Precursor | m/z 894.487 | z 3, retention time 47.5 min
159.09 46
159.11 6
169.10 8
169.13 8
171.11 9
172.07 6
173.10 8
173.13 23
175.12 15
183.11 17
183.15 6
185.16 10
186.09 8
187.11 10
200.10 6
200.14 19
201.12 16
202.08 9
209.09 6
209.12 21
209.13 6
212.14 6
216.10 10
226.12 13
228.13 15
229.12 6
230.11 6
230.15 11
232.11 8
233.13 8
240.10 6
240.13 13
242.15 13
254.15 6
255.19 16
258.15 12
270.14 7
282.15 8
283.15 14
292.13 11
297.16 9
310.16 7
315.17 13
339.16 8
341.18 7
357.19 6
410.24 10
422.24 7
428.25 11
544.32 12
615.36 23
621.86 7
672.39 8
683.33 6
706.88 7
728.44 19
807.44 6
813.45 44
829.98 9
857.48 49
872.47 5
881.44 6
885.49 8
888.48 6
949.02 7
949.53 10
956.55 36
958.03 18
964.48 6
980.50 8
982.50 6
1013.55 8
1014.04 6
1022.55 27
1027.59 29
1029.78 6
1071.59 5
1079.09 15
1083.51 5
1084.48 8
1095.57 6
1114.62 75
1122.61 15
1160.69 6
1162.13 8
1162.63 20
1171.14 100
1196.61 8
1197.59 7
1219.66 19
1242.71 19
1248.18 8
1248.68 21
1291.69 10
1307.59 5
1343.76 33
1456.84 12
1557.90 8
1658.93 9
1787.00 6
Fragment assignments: 159.11 -> a2; 169.10 -> b2-18; 171.11 -> int(AV); 173.13 -> int(SL-28); 175.12 -> y1; 183.11 -> int(SL-18); 187.11 -> b2; 200.10 -> int(AQ); 201.12 -> int(SL); 212.14 -> int(TK-18); 226.12 -> b3-18; 229.12 -> int(VE); 230.11 -> int(QT); 230.15 -> int(TK); 240.13 -> int(SAV-18); 242.15 -> int(QI); 258.15 -> int(SAV); 282.15 -> int(PPS); 339.16 -> int(SGPP); 341.18 -> b4; 544.32 -> y4; 615.36 -> y5; 621.86 -> y11^2; 672.39 -> y12^2; 683.33 -> int(PSLEQQ); 728.44 -> y6; 813.45 -> y22^3; 829.98 -> y15^2; 857.48 -> y7; 885.49 -> y16-17^2; 888.48 -> precursor-18^3; 949.02 -> y17-18^2; 949.53 -> y17-17^2; 956.55 -> y8; 958.03 -> y17^2; 1013.55 -> y18-18^2; 1014.04 -> y18-17^2; 1022.55 -> y18^2; 1027.59 -> y9; 1079.09 -> y19^2; 1114.62 -> y10; 1122.61 -> y20^2; 1162.13 -> y21-18^2; 1162.63 -> y21-17^2; 1171.14 -> y21^2; 1219.66 -> y22^2; 1242.71 -> y11; 1248.18 -> y23^2; 1248.68 -> y23^2+i; 1291.69 -> y24^2; 1343.76 -> y12; 1456.84 -> y13; 1557.90 -> y14; 1658.93 -> y15; 1787.00 -> y16
Suggested sequence: VSGPPSLEQQTTITKSAVELAQQIR
Certainty: 99%
Chemical formula: C115H197N33O40
Intensity explained: 69%
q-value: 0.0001
Organism: Drosophila melanogaster
Residues whose order the peaks leave open: Q22-I24

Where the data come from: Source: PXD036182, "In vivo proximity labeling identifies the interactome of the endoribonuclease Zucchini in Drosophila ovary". The sample was taken from Drosophila melanogaster. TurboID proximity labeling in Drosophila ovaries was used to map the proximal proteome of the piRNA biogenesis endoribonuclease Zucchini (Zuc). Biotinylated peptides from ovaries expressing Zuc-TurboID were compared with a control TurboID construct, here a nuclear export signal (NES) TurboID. Sample details: material: ovary; genotype: transgenic Zucchini-TurboID; treatment: bait: Zucchini-TurboID; extract: streptavidin-enriched biotinylated peptides. Peptides were produced with trypsin as the protease. For these measurements the instrument was Orbitrap Eclipse and fragmentation was done by HCD.